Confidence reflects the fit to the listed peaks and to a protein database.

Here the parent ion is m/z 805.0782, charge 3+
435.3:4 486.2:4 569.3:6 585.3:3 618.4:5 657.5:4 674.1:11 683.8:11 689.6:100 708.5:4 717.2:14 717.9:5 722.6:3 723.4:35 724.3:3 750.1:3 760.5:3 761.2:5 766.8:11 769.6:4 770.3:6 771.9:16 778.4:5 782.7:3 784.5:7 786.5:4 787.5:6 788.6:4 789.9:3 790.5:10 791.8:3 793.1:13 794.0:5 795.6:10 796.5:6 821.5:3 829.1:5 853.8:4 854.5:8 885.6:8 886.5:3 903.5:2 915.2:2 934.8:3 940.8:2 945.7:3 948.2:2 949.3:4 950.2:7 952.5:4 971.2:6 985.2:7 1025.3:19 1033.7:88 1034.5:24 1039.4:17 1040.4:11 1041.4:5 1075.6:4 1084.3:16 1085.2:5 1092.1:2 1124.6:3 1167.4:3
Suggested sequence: DMTPAQIDEVLKNHSEIVFAR (confidence 0.90)
Molecular formula: C105H169N29O34S
Monoisotopic mass: 2412.2107 Da
Mass error: +0.8 ppm
Explained intensity: 48%
Cleavages seen: 8 of 20
Protein match: Sodium/potassium-transporting ATPase subunit alpha (CGI_10005591, K1R0L4)
Fragment ions:
435.3 4 ?
486.2 4 ?
569.3 6 ?
585.3 3 ?
618.4 5 ?
657.5 4 ?
674.1 11 ?
683.8 11 ?
689.6 100 y18^3+
708.5 4 ?
717.2 14 ?
717.9 5 ?
722.6 3 ?
723.4 35 y19^3+ or b19^3+
724.3 3 ?
750.1 3 ?
760.5 3 ?
761.2 5 ?
766.8 11 y20^3+
769.6 4 ?
770.3 6 ?
771.9 16 y13^2+
778.4 5 ?
782.7 3 ?
784.5 7 ?
786.5 4 ?
787.5 6 ?
788.6 4 ?
789.9 3 ?
790.5 10 ?
791.8 3 ?
793.1 13 ?
794.0 5 ?
795.6 10 ?
796.5 6 ?
821.5 3 y7
829.1 5 y14^2+
853.8 4 ?
854.5 8 ?
885.6 8 y15^2+
886.5 3 ?
903.5 2 ?
915.2 2 ?
934.8 3 ?
940.8 2 ?
945.7 3 ?
948.2 2 ?
949.3 4 ?
950.2 7 ?
952.5 4 ?
971.2 6 ?
985.2 7 y17^2+
1025.3 19 ?
1033.7 88 y18^2+
1034.5 24 ?
1039.4 17 ?
1040.4 11 ?
1041.4 5 ?
1075.6 4 ?
1084.3 16 y19^2+
1085.2 5 ?
1092.1 2 ?
1124.6 3 ?
1167.4 3 ?

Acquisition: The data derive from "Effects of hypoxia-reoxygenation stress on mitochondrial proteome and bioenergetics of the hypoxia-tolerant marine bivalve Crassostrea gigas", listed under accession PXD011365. The sample originates from Magallana gigas. The sample was digested using trypsin. Fragment masses are of low resolution, good to about 0.5 m/z.